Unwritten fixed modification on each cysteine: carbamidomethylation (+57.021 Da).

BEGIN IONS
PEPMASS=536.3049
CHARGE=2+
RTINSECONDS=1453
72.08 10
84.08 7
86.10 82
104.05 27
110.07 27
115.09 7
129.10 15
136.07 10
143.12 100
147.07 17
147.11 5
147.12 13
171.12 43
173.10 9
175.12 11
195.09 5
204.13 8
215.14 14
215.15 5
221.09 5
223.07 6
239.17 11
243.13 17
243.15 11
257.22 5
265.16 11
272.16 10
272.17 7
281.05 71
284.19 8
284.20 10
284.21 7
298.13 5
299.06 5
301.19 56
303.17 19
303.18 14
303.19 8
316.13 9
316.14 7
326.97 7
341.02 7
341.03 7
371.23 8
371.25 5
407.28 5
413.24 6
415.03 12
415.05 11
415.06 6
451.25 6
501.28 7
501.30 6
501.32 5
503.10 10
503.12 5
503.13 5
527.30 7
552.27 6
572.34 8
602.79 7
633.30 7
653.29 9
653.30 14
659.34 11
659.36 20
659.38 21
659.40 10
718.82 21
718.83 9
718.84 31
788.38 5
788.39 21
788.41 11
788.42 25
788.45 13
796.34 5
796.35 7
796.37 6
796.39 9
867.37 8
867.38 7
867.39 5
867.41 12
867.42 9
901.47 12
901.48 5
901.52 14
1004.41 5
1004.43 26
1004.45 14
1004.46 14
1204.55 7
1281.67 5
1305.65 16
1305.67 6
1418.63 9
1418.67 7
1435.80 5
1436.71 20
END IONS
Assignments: y2 +GK (204.13), y3 +P (301.19), y5 +SL (501.30), y6 +A (572.34), y7 +S (659.38), y8 +E (788.41), y9 +L (901.48), y9²⁺ (451.25), b2 +GL (171.12), b3 +L (284.20), b4 +E (413.24), a2 (143.12), precursor-H2O²⁺ (527.30), int(ASL) (272.16), immonium K-NH3 (84.08), immonium L/I (86.10)
Top candidate: GLLESASLPGK
Estimated confidence: confident
Calculated mass: 1070.5972 Da
Share of listed intensity explained: 29%
Cleavages seen: 7 of 10
Protein: DNA gyrase subunit B (gyrB, A0A927BKA6)
Protein positions: 447-457
Protein's organism: Streptomyces globisporus
Residues the ladder does not order: G1-L2, S7-L8, G10-K11

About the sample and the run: Organism of origin: Streptomyces globisporus. Experimental condition: material: mycelium; setting: rhizosphere isolate of wild medicinal plants; medium: ISP-4 broth; time: 3 days growth; extract: intracellular proteins, tryptic digest. Enzyme used for proteolysis: trypsin. Data acquired on TripleTOF 5600.